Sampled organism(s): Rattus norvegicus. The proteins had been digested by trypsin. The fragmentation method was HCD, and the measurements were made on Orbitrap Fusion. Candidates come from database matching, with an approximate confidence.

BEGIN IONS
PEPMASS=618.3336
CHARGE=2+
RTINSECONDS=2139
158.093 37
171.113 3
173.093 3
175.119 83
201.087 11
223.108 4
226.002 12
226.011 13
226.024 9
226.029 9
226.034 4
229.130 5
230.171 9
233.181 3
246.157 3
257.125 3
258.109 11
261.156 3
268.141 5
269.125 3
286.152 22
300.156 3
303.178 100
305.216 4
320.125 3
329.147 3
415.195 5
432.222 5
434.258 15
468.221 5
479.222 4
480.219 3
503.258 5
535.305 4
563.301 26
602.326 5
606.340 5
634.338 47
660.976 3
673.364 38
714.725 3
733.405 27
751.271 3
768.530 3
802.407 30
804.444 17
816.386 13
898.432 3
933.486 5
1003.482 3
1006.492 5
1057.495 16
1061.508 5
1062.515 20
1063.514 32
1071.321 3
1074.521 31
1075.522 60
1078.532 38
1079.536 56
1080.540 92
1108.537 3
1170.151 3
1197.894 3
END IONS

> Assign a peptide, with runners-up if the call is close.
  [+304.2071]-EEAVAEGAR 0.99

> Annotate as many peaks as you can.
158.09 (y1-NH3) | 171.11 (AV internal) | 173.09 (EA-CO internal) | 175.12 (y1) | 201.09 (EA internal) | 229.13 (y2-NH3) | 246.16 (y2) | 258.11 (AEG internal) | 286.15 (y3-NH3) | 300.16 (EAV internal) | 303.18 (y3) | 305.22 (whole tag) | 329.15 (AEGA internal) | 415.20 (y4-NH3) | 432.22 (y4) | 434.26 (b1) | 503.26 (y5) | 535.31 (a2) | 563.30 (b2) | 602.33 (y6) | 606.34 (a3) | 634.34 (b3) | 673.36 (y7) | 733.41 (b4) | 802.41 (y8) | 804.44 (b5) | 933.49 (b6)

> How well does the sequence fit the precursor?
A theoretical m/z of 618.3312 puts the error at +3.9 ppm.

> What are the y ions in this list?
y1, y2, y3, y4, y5, y6, y7 and y8.

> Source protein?
Interferon regulatory factor 2 binding protein 1 (Irf2bp1, D4AAZ8), residues 143 to 151.

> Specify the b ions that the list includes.
b1, b2, b3, b4, b5 and b6.